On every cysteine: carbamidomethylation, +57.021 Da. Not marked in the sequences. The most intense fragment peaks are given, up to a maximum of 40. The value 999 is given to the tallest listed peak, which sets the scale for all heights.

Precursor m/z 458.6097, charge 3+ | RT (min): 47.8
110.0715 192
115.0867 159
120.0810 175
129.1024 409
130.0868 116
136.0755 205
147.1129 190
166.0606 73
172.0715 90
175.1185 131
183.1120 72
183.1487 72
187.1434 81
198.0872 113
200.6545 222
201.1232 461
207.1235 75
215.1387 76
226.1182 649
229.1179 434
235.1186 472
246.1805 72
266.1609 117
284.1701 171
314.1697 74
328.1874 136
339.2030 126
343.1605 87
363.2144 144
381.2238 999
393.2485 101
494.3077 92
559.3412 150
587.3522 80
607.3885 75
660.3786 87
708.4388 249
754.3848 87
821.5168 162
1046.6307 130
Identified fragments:
| m/z | ion |
|---|---|
| 147.1129 | y1 |
| 284.1701 | y2 |
| 381.2238 | y3 |
| 494.3077 | y4 |
| 607.3885 | y5 |
| 708.4388 | y6 |
| 821.5168 | y7 |
| 1046.6307 | y9 |
| 229.1179 | b2 |
| 328.1874 | b3 |
| 129.1024 | y1-H2O |
| 130.0868 | y1-NH3 |
| 266.1609 | y2-H2O |
| 363.2144 | y3-H2O |
| 201.1232 | a2 |
| 187.1434 | IT-CO internal |
| 207.1235 | PH-CO internal |
| 215.1387 | IT internal |
| 226.1182 | PQ internal |
| 235.1186 | PH internal |
| 339.2030 | PQI internal |
| 110.0715 | immonium H |
Putative peptide: VEVPQITLIPHK - 0.99
PTMs: none | Formula: C64H108N16O17 | Calculated monoisotopic mass: 1372.8078 Da | Precursor error: -0.4 ppm | Share of listed intensity explained: 73% | Backbone bonds with an ion: 9 of 11 | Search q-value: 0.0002 | From protein: Farnesol dehydrogenase (724721, A0A7M7G1U9) | Residues: 234-245 | Protein's organism: Apis mellifera

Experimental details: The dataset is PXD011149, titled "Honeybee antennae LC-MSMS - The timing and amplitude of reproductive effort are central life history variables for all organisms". Species of origin: Apis mellifera. The protease used was trypsin. Instrument used: Q Exactive.